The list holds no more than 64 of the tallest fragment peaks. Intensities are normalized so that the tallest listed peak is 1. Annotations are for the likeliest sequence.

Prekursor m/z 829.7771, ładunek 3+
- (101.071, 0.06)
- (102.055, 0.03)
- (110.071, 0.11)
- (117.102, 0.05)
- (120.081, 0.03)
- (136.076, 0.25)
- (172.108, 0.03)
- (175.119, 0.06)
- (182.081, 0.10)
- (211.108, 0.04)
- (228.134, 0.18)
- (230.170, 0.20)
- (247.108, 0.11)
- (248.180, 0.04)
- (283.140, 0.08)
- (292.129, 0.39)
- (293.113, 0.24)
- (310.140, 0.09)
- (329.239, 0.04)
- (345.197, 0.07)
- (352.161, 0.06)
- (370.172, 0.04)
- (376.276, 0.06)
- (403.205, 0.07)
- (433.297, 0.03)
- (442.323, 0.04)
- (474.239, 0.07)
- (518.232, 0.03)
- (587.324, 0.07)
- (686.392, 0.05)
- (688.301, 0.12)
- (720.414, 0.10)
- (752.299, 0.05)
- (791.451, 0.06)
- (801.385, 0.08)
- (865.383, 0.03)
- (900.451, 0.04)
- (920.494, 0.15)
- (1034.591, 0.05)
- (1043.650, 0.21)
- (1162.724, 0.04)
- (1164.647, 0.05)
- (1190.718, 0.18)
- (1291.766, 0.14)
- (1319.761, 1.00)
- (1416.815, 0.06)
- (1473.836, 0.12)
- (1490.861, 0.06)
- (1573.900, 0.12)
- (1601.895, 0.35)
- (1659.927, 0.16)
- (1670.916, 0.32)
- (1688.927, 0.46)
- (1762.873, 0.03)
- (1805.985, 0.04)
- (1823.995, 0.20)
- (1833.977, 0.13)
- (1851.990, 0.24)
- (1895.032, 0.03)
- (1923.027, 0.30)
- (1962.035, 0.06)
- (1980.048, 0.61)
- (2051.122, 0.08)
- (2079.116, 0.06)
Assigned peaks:
1319.761 → b7
1980.048 → b14
1688.927 → b11
292.129 → y2-H2O
1601.895 → b10
1670.916 → b11-H2O
1923.027 → b13
136.076 → imm(Y)
1851.990 → b12
293.113 → y2-NH3
1043.650 → b5
230.170 → cleaved tag
1823.995 → a12
228.134 → internal-VQ
1190.718 → b6
1291.766 → a7
1833.977 → b12-H2O
1573.900 → a10
1473.836 → b9
182.081 → y1
310.140 → y2
2051.122 → a15
283.140 → internal-PGQ
587.324 → b3
345.197 → b1
474.239 → b2
101.071 → imm(Q)
2079.116 → b15
1416.815 → b8
1962.035 → b14-H2O
686.392 → b4
1162.724 → a6
370.172 → internal-PGQS
1895.032 → a13
120.081 → imm(F)
102.055 → imm(E)
Top candidate: (tmt)-DELVK(tmt)FEPGQSYAGVVQY
Match confidence: almost certain
Modifications: a TMT 6/10/11-plex tag on the N-terminus and a TMT 6/10/11-plex tag on K5
Calculated mass: 2486.3099 Da
Error: -0.2 ppm
Share of listed intensity explained: 79%
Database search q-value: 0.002
Species: Homo sapiens
Measured neutral mass: 2486.309 Da
Stretches of unproven order: none

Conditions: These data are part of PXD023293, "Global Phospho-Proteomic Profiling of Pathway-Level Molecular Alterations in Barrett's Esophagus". The analysed material came from Homo sapiens. Sample details: material: esophageal biopsy; multiplexed: Barrett's esophagus, paired adjacent normal and non-Barrett's control biopsies. Digestion protease: trypsin. Recorded on Q Exactive HF-X. Multiply charged fragments may be listed at their singly charged m/z, since the data were charge-deconvoluted.